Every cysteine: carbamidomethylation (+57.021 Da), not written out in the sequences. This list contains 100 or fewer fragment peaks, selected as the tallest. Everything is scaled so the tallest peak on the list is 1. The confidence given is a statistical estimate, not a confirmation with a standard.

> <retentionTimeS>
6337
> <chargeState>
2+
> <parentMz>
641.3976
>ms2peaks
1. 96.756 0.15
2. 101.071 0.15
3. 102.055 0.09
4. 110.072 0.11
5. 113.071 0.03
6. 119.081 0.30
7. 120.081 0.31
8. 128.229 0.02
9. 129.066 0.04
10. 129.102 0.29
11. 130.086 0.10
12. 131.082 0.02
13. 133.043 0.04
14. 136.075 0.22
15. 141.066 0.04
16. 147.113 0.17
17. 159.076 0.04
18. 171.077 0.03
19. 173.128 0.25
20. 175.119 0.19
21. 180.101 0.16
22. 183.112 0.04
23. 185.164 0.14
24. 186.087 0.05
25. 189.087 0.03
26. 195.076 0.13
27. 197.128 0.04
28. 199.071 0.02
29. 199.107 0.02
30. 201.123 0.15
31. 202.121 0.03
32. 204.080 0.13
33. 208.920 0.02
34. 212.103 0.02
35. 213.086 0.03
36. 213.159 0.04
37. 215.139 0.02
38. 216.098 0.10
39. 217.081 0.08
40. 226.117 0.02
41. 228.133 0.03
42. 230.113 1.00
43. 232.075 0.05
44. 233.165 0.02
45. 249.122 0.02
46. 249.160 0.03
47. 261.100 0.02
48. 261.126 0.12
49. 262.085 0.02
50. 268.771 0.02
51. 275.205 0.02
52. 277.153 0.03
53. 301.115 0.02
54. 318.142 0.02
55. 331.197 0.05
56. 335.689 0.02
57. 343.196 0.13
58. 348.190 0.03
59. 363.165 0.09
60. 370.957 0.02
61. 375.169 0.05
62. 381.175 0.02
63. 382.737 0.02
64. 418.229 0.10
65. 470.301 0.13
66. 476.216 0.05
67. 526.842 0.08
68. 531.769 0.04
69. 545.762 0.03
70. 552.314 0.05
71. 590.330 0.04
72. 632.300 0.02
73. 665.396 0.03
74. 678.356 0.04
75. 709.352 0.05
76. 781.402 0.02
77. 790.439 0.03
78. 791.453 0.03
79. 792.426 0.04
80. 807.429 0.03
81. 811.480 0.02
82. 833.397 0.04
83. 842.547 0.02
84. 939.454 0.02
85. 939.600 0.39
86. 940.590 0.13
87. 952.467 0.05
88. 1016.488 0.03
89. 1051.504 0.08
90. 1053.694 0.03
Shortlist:
#1 TQLPGGQIVIKK (0.90)
Modifications: none
Molecular formula: C58H104N16O16
Calculated mass: 1280.7816 Da
Error: -0.8 ppm
Intensity explained: 35%
Cleavages seen: 5 of 11
Source protein: Death domain-containing protein (TRIADDRAFT_24276, B3RVS2)
Location: 608-619
Residues whose order the peaks leave open: T1-Q2, G5-I10
Matched peaks:
101.071	immonium Q
129.102	y1-H2O
130.086	y1-NH3
147.113	y1
202.121	a2
212.103	b2-H2O
213.086	b2-NH3
230.113	b2
275.205	y2
343.196	b3
470.301	y9 2+
526.842	y10 2+
552.314	PGGQIV internal
842.547	y8
939.600	y9

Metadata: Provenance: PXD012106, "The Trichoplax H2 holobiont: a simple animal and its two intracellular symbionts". The specimen is from Trichoplax sp. H2. Sample conditions: material: whole animals. Proteins were subjected to digestion with trypsin. These are HCD spectra acquired on Q Exactive.